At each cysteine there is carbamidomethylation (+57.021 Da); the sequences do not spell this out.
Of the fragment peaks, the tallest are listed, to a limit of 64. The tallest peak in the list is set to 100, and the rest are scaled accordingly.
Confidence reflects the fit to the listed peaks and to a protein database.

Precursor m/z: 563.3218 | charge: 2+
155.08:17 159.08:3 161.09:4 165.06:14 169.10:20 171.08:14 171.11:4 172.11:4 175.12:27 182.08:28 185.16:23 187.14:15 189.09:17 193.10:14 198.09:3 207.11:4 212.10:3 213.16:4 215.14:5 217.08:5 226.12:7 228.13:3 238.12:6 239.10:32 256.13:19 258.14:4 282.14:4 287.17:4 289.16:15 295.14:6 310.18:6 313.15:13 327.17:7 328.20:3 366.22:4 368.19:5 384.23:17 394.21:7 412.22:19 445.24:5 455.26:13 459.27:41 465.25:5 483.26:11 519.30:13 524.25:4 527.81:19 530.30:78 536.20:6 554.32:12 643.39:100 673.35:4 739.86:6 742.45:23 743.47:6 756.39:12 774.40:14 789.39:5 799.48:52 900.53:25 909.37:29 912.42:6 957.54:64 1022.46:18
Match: APGTGVIAGGAVR 0.99
Formula: C48H84N16O15
Calculated mass: 1124.6302 Da
Error: -1.0 ppm
Matched intensity: 65%
Backbone bonds with an ion: 9 of 12
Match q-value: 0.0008
Marked peaks:
155.08 17 int PG
159.08 3 int GT
161.09 4 none
165.06 14 none
169.10 20 b2
171.08 14 none
171.11 4 int AV
172.11 4 none
175.12 27 y1
182.08 28 none
185.16 23 int VI-CO
187.14 15 none
189.09 17 none
193.10 14 none
198.09 3 none
207.11 4 none
212.10 3 none
213.16 4 int VI
215.14 5 none
217.08 5 none
226.12 7 b3
228.13 3 int GAV
238.12 6 int PGT-H2O
239.10 32 none
256.13 19 int PGT
258.14 4 int TGV
282.14 4 none
287.17 4 none
289.16 15 none
295.14 6 none
310.18 6 none
313.15 13 int PGTG
327.17 7 b4
328.20 3 y3-NH3
366.22 4 none
368.19 5 none
384.23 17 none
394.21 7 none
412.22 19 int PGTGV
445.24 5 none
455.26 13 a6
459.27 41 y5
465.25 5 b6-H2O
483.26 11 b6
519.30 13 y12-NH3++
524.25 4 none
527.81 19 y12++
530.30 78 y6
536.20 6 none
554.32 12 prec-H2O++
643.39 100 y7
673.35 4 none
739.86 6 none
742.45 23 y8
743.47 6 none
756.39 12 none
774.40 14 none
789.39 5 none
799.48 52 y9
900.53 25 y10
909.37 29 none
912.42 6 none
957.54 64 y11
1022.46 18 none

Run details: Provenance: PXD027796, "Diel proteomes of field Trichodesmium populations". Experimental condition: organism: Trichodesmium; material: colonies of mixed morphology; setting: open ocean surface, subtropical Atlantic; extract: SDS protein extract, tryptic digest. The protease here was trypsin. Instrument: Q Exactive HF.